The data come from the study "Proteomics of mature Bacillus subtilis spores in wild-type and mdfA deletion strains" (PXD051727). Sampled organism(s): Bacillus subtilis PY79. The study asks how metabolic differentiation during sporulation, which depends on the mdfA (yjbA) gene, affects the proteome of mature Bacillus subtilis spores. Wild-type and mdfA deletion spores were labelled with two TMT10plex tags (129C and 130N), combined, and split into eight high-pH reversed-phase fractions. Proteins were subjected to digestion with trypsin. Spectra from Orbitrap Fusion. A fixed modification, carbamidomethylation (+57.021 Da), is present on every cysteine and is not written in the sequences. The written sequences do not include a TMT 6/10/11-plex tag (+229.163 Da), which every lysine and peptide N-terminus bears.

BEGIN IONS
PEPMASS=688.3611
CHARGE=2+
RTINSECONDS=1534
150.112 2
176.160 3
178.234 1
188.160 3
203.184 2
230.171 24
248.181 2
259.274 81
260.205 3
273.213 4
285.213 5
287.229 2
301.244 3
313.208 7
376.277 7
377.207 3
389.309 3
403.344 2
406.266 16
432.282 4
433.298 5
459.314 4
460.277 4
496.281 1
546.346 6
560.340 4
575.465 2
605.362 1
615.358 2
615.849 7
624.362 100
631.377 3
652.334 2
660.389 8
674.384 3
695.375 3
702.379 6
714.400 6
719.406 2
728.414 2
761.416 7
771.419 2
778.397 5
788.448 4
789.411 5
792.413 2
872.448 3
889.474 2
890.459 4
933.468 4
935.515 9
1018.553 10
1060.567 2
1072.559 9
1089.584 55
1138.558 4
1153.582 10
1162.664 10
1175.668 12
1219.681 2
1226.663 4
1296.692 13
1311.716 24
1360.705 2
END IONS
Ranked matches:
  M(ox)FQNSM(ox)K (90%)
PTMs: oxidation on M1 and oxidation on M6; Monoisotopic mass: 1374.7041 Da; Precursor mass error: +2.5 ppm; Matched intensity: 15%; Cleavages seen: 3 of 6; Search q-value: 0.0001; From protein: 2-oxoglutarate dehydrogenase E1 component (odhA, P23129); Protein's organism: Bacillus subtilis; Order taken from the database: F2-Q3, N4-M6
Explained peaks:
- cleaved tag, 230.17
- y_1, 376.28
- b_1, 377.21
- y_2-64, 459.31
- b_2-64, 460.28
- a_2, 496.28
- y_3-64, 546.35
- b_3, 652.33
- y_4-64, 660.39
- b_4-64, 702.38
- y_5-64, 788.45
- b_5-64, 789.41
- y_6-64, 935.52